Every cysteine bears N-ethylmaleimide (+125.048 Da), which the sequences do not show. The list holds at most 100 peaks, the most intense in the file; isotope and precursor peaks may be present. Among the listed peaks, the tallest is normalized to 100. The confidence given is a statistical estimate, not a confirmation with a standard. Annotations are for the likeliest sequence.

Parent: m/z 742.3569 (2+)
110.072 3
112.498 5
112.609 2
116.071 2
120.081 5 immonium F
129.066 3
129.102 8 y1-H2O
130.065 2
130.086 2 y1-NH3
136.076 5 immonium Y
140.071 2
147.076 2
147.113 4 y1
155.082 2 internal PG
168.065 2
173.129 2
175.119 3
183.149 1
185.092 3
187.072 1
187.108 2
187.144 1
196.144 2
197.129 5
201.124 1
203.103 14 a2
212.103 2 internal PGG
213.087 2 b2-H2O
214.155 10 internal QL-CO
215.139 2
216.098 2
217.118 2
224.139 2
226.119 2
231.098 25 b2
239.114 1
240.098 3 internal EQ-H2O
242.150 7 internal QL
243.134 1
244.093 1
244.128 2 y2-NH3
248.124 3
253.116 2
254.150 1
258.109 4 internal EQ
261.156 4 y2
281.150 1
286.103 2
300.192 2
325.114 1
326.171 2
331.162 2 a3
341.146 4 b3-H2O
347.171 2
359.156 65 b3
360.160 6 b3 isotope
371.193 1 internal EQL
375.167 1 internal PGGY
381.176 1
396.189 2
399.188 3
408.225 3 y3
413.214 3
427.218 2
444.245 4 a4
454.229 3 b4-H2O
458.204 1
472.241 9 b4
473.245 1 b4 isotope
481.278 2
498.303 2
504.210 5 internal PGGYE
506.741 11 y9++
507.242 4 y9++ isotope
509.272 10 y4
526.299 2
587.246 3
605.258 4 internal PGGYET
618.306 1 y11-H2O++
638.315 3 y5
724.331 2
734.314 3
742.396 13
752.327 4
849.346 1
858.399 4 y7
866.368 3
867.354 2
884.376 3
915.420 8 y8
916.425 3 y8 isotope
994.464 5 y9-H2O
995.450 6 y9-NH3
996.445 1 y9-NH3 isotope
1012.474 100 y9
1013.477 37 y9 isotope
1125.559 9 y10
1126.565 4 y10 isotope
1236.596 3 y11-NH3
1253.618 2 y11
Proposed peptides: {"TEQLPGGYETFNK": 0.99}
Mods: none; Chemical formula: C66H98N16O23; Monoisotopic mass: 1482.6991 Da; Cleavages seen: 10 of 12; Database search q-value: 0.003; Source protein: Protein pat-12 (pat-12, Q95QA6); Location: 610-622; Organism: Caenorhabditis elegans; Neutral mass: 1482.699 Da; Stretches of unproven order: T1-E2, G7-Y8

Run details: The sample was taken from Caenorhabditis elegans. Study of how proteasome loss changes ubiquitinated peptides in young adult Caenorhabditis elegans. Day-5 adult worms were fed control vector RNAi or rpn-6 RNAi, and diGly-modified peptides were enriched and quantified label-free. The sample: material: whole worms; genotype: wild type; time: day 5 of adulthood; extract: diGly (K-ε-GG) peptide enrichment; treatment: vector RNAi (control). The protein sample was treated with trypsin for digestion. Instrument: Q Exactive HF (fragmentation by HCD).